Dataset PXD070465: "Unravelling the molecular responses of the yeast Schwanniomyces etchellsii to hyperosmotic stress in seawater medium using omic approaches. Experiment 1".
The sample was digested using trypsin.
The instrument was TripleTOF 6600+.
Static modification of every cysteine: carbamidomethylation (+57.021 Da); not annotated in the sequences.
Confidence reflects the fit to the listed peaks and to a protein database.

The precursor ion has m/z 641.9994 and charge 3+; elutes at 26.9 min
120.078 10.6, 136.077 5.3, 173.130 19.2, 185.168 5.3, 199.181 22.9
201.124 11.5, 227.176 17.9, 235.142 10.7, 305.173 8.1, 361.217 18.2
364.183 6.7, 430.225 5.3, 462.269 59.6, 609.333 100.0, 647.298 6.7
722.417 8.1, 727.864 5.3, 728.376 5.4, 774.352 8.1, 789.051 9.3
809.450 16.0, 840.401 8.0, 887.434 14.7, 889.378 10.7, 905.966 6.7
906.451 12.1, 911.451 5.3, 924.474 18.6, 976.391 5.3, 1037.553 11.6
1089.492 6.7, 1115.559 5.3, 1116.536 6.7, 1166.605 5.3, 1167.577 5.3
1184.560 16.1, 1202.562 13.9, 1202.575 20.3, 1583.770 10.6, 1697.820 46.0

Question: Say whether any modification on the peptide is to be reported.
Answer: Modifications to report: none.

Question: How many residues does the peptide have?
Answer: 16 residues long.

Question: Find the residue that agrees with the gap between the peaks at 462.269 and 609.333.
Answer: The distance between the peaks is 147.064, which fits the residue mass of phenylalanine (F), 147.068.

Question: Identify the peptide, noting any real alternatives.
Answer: ILNECKEIDSIFTVSR
Probability: 99%

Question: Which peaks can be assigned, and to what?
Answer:
120.078 imm(F)
173.130 internal-SI-CO
199.181 a2
201.124 internal-SI
227.176 b2
305.173 y5^2+
361.217 y3
462.269 y4
609.333 y5
722.417 y6
727.864 y12^2+
809.450 y7
840.401 y14-H2O^2+
887.434 b7
905.966 y15^2+
906.451 y8-H2O
924.474 y8
1037.553 y9
1115.559 b9
1166.605 y10
1184.560 b10-H2O
1202.575 b10
1583.770 y13
1697.820 y14

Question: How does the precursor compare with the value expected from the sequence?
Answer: We calculate m/z 641.9997, so the error is -0.4 ppm.

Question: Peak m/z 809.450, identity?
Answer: Assignment for m/z 809.450: y7, i.e. the last 7 residues (SIFTVSR), charge 1+.